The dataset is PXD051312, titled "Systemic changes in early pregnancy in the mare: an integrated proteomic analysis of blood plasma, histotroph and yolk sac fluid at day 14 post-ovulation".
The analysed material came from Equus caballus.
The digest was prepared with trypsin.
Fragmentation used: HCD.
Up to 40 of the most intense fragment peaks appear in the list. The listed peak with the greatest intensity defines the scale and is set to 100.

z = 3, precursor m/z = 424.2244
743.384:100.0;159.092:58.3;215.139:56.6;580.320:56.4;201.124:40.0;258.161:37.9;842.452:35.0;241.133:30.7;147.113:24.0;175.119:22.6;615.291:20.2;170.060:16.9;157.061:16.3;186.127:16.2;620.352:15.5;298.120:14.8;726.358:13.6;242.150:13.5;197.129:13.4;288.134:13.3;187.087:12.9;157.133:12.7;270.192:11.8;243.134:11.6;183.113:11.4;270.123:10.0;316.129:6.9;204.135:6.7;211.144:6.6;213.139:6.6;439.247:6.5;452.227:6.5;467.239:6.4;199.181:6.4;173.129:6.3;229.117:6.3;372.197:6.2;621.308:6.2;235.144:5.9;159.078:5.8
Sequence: LEWVYGYRGK (0.99)
Modifications: none
Chemical formula: C61H87N15O15
Theoretical neutral mass: 1269.6506 Da
Explained intensity: 52%
Bond coverage: 6 of 9
From protein: Echinoderm microtubule-associated protein-like 4 (EML4, A0A9L0RAN3)
Position in protein: 293-302
Protein's organism: Equus caballus
Measured neutral mass: 1269.651 Da
Residues the ladder does not order: L1-E2, G6-R8
What each peak is:
147.113,y1
159.092,imm(W)
204.135,y2
215.139,a2
243.134,b2
288.134,int. EW-CO
298.120,int. EW-H2O
316.129,int. EW
372.197,y6++
580.320,y5
726.358,y6-NH3
743.384,y6
842.452,y7